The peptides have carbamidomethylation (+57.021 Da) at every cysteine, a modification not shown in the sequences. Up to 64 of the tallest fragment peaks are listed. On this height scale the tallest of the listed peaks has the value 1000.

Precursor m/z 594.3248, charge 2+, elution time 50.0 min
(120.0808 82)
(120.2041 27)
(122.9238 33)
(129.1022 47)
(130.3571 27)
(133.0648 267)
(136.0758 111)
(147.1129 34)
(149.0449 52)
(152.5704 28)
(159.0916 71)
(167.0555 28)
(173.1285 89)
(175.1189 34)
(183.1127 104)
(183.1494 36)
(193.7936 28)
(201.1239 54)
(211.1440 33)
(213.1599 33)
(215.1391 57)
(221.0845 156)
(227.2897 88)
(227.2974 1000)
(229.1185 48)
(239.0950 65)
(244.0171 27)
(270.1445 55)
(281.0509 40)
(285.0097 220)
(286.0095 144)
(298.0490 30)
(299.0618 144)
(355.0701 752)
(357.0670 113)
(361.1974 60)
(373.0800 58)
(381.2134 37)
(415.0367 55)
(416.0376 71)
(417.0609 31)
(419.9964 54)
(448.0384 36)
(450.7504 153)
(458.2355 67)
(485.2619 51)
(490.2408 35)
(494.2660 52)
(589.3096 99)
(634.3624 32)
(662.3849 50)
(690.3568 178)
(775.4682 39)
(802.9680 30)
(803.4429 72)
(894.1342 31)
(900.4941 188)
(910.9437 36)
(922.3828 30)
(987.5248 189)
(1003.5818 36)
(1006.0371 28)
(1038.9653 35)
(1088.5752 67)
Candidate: VTSPLTVEWR
Estimated confidence: 99%
Competing matches: none close
PTMs: none
Formula: C54H86N14O16
Theoretical neutral mass: 1186.6346 Da
Error: +0.4 ppm
Backbone bonds with an ion: 9 of 9
Order taken from the database: none
Labelled peaks:
| m/z | ion |
|---|---|
| 159.0916 | W immonium |
| 173.1285 | a2 |
| 175.1189 | y1 |
| 183.1127 | b2-H2O |
| 201.1239 | b2 |
| 270.1445 | b3-H2O |
| 361.1974 | y2 |
| 450.7504 | y7^2 |
| 485.2619 | y8-H2O^2 |
| 490.2408 | y3 |
| 494.2660 | y8^2 |
| 589.3096 | y4 |
| 690.3568 | y5 |
| 803.4429 | y6 |
| 900.4941 | y7 |
| 987.5248 | y8 |
| 1088.5752 | y9 |

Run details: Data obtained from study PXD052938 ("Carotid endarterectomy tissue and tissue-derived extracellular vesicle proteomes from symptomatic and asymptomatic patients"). Species of origin: Homo sapiens. The proteins were cleaved with trypsin. Run on Orbitrap Exploris 480, fragmented with HCD.